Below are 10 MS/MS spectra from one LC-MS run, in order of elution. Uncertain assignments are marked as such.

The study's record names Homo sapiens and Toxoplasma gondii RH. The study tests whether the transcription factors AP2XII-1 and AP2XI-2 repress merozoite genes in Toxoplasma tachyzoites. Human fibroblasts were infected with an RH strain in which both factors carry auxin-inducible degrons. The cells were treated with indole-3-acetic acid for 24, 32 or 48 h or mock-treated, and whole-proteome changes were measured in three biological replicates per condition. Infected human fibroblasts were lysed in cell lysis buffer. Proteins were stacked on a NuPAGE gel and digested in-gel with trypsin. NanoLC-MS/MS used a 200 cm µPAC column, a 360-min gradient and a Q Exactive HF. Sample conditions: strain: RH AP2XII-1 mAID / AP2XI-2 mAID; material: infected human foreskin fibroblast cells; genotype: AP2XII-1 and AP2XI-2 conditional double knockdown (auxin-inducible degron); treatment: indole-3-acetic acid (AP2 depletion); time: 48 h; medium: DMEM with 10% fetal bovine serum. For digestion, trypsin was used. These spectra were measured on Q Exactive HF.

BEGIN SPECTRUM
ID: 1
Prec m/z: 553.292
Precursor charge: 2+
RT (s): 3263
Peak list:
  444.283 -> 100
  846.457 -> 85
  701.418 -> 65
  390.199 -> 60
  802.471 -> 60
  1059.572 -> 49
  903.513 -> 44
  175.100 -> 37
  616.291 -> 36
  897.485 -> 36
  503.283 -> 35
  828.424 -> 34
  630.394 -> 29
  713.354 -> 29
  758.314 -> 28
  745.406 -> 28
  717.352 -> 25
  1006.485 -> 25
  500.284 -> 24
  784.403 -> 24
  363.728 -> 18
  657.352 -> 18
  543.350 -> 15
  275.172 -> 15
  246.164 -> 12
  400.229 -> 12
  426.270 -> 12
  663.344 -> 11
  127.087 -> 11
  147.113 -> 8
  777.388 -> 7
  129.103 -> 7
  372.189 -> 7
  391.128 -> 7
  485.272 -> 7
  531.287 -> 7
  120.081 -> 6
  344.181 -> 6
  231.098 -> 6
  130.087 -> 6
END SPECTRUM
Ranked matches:
  C[Carbamidomethyl]MLPKSLEK (possible)
Annotated peaks: 701.418: y6, 717.352: b6, 147.113: y1, 129.103: y1-H2O, 130.087: y1-NH3

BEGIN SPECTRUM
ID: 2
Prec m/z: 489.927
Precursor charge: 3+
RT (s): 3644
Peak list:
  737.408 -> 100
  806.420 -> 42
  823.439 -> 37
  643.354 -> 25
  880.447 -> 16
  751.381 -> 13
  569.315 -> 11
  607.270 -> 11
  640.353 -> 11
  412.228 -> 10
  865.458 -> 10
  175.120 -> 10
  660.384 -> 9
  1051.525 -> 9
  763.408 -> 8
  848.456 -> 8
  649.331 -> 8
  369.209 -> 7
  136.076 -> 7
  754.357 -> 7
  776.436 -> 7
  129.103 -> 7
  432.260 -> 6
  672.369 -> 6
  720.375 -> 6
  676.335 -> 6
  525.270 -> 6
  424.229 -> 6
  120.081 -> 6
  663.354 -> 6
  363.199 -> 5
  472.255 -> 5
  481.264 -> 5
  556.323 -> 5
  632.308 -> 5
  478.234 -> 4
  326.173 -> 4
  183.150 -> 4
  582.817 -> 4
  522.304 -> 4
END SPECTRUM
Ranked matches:
  TKNAFGGTETVVSR selected as M+1 (unlikely)
  TAPVYPPPVGDAGAR (unlikely)
Annotated peaks under the best match: 175.120: y1, 848.456: y8, 672.369: y6-H2O, 676.335: b7, 120.081: imm F

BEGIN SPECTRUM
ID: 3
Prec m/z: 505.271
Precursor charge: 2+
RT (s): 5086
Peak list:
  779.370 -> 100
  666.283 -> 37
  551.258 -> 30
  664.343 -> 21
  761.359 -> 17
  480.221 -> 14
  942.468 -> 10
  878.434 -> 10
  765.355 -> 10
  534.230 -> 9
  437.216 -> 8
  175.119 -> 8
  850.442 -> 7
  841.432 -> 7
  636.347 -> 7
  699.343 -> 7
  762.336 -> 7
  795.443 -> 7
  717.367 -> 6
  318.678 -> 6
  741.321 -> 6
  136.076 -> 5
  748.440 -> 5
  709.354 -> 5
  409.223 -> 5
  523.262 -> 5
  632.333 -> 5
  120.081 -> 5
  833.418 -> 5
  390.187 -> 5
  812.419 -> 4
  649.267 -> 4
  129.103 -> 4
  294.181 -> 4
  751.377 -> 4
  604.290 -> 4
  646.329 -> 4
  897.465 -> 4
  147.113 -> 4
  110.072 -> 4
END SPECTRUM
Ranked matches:
  EGHRAGGGLR (unlikely)
Annotated peaks: 551.258: b5, 175.119: y1, 110.072: imm H

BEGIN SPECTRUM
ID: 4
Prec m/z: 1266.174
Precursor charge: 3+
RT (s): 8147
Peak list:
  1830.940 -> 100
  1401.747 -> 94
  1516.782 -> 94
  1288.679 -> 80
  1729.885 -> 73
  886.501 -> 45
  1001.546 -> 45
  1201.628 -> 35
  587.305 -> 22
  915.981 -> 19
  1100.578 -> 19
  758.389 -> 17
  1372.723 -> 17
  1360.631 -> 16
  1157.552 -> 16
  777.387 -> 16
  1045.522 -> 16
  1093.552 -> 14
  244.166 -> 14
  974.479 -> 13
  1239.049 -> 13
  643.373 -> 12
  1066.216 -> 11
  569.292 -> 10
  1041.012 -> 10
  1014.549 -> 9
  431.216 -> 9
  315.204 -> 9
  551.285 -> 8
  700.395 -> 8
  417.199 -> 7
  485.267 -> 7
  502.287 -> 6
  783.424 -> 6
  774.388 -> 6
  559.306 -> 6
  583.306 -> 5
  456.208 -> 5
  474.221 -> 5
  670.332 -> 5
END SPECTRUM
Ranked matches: no reliable match

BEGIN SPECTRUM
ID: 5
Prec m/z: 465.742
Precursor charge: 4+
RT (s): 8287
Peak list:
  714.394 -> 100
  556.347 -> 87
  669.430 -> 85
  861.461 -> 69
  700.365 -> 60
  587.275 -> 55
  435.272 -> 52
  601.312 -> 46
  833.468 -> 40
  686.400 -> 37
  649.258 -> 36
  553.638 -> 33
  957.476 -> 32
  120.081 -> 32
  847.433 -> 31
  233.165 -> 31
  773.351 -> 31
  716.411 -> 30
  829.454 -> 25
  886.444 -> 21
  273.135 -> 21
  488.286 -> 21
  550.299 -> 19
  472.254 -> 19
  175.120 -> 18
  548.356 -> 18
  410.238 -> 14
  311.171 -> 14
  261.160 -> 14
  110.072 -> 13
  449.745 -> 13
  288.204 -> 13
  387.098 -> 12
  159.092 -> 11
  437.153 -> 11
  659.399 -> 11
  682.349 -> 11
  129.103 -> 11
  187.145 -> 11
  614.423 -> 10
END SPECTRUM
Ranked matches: none found

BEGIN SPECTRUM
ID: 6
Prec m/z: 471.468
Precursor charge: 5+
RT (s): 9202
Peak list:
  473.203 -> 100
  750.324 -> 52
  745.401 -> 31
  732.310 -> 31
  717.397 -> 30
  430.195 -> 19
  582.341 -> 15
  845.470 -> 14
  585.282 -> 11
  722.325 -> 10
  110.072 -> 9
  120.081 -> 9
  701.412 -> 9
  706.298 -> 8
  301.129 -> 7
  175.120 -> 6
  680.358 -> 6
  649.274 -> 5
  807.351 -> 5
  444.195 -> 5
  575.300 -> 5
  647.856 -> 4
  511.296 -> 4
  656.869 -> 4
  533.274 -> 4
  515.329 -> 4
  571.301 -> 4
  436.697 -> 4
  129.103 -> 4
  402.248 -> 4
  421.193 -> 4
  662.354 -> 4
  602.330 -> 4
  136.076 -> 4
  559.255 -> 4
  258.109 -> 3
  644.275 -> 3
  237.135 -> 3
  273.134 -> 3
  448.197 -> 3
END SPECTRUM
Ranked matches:
  VHTVKDVKADAFIALYANHLK (possible)
Annotated peaks: 745.401: y6, 582.341: y5, 110.072: imm H, 120.081: imm F, 647.856: b12-NH3^2, 511.296: y4, 129.103: y1-H2O, 662.354: b6-H2O, 136.076: imm Y, 237.135: b2

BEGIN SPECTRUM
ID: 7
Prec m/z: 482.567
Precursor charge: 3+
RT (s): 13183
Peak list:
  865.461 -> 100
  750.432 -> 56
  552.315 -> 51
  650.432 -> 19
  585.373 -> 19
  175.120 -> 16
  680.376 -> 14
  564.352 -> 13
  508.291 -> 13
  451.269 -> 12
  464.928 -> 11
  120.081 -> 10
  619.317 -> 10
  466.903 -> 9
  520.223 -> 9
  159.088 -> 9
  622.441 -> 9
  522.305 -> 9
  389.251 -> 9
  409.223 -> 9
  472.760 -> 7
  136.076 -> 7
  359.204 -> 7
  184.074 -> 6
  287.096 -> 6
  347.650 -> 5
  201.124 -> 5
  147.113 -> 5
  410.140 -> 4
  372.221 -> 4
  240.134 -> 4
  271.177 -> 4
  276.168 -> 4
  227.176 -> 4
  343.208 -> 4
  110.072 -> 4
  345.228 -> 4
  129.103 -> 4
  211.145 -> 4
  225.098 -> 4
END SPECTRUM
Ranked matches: no confident match

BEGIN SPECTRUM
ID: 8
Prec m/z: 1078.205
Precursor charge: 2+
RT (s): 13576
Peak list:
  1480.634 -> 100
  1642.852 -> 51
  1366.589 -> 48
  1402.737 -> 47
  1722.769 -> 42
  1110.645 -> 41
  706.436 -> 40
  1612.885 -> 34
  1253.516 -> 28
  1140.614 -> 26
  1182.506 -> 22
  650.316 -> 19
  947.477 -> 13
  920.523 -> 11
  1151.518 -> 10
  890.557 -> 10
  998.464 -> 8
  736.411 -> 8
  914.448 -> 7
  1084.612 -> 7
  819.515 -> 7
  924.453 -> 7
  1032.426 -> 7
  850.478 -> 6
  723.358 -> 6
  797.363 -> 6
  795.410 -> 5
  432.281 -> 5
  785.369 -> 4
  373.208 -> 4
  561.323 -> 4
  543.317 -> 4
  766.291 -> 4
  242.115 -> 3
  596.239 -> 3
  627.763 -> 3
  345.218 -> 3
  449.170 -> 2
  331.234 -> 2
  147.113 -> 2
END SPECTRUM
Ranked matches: unassigned

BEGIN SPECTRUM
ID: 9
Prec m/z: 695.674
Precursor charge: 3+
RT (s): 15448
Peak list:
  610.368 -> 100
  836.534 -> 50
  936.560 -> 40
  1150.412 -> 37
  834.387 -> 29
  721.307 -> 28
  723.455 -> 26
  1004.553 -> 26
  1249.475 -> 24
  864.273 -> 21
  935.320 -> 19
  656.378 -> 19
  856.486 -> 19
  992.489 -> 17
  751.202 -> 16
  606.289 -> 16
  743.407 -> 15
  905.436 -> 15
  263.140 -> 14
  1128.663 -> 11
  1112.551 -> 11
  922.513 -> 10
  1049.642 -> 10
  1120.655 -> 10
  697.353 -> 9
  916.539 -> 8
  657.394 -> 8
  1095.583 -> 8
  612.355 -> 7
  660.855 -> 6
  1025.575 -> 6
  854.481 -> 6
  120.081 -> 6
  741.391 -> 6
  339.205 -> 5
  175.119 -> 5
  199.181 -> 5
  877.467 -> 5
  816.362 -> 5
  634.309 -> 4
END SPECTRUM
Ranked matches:
  SSEPNASASRPVEDETPRR (unlikely)
  KM[Oxidation]TQFAAQSM[Oxidation]VSSLSSPPR (unlikely)
Annotated peaks under the best match: 741.391: y13-H2O^2, 175.119: y1

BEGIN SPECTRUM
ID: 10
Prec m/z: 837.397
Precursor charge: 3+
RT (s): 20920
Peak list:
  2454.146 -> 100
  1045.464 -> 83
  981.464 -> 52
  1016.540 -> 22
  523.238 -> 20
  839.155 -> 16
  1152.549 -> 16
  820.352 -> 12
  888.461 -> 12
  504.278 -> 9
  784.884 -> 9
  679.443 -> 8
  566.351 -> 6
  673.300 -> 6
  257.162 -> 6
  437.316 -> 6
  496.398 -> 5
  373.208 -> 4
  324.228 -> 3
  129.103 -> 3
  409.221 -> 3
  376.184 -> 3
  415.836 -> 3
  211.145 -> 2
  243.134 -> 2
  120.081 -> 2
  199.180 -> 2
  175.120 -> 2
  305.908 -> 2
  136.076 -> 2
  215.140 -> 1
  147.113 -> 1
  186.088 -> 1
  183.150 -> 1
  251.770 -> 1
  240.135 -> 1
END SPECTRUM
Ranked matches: unidentified